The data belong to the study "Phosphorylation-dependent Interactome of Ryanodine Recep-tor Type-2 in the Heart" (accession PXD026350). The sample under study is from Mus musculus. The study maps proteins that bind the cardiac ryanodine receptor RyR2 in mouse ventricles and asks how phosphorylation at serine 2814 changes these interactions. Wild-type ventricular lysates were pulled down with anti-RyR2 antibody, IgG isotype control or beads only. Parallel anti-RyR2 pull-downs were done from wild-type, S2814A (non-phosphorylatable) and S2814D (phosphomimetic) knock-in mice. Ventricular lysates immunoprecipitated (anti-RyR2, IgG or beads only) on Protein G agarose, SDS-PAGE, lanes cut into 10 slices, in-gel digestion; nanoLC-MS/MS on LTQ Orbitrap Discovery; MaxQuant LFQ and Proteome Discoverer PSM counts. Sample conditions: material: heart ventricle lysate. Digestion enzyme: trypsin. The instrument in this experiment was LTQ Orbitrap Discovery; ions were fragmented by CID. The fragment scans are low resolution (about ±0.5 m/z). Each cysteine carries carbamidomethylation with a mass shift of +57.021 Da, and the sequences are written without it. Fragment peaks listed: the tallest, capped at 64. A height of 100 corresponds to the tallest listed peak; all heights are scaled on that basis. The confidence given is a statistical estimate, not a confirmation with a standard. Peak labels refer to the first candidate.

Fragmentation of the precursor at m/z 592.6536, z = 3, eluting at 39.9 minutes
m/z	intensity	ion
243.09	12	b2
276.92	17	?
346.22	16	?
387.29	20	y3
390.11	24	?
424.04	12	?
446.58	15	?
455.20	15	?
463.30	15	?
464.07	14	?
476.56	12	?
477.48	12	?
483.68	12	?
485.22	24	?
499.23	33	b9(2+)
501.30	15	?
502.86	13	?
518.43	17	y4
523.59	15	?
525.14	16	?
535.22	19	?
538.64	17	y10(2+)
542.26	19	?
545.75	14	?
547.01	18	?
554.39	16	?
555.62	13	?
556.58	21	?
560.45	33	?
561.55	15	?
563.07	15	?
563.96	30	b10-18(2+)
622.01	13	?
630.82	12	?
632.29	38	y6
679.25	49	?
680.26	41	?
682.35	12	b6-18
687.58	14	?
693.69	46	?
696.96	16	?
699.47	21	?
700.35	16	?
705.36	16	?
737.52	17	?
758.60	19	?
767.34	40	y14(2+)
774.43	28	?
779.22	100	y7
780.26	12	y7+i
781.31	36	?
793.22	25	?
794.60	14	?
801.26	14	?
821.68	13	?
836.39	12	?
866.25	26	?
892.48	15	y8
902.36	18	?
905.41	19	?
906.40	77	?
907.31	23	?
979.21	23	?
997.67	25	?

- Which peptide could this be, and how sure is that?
  LEIKTDPSIM[Oxidation]GGMIVR
ID confidence: 0.98

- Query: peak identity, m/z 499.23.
  The ion observed at m/z 499.23 is b9(2+). It represents the first 9 residues (LEIKTDPSI), charge 2+.